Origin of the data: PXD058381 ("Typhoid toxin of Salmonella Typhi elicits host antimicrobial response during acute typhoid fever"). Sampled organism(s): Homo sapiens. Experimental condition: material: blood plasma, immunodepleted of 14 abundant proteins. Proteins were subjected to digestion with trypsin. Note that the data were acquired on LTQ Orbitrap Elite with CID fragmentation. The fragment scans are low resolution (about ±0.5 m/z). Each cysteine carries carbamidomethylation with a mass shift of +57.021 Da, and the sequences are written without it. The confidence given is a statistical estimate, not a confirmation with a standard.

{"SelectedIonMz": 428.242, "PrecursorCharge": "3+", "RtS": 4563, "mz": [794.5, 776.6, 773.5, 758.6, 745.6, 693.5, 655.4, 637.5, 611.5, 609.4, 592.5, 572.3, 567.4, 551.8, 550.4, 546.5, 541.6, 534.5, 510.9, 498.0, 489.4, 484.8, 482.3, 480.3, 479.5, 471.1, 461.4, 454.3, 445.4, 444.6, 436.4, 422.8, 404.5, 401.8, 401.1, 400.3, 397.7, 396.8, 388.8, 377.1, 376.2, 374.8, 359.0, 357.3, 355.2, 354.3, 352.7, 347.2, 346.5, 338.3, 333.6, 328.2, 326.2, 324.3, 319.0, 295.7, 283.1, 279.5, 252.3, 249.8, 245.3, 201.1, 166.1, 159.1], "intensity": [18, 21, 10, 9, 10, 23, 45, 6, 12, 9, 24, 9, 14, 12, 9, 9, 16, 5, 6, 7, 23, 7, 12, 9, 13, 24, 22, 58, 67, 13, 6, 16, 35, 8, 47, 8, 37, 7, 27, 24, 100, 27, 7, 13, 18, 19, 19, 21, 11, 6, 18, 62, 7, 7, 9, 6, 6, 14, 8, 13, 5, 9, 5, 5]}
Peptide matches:
#1 (fo)-HLSLLTTLSNR | 0.55
#2 HLS(fo)LLTTLSNR | 0.10
Too few site-determining ions to place the modification firmly.
Measured neutral mass: 1281.704 Da
Ions assigned, assuming the first: 166.1 -> b1, 245.3 -> y4 2+, 295.7 -> y5 2+, 346.5 -> y6 2+, 347.2 -> b6 2+, 376.2 -> y3, 377.1 -> y3 iso1, 388.8 -> b7-H2O 2+, 397.7 -> b7 2+, 445.4 -> b8-H2O 2+, 454.3 -> b8 2+, 479.5 -> b4, 489.4 -> y4, 498.0 -> b9 2+, 592.5 -> b5, 693.5 -> b6, 794.5 -> b7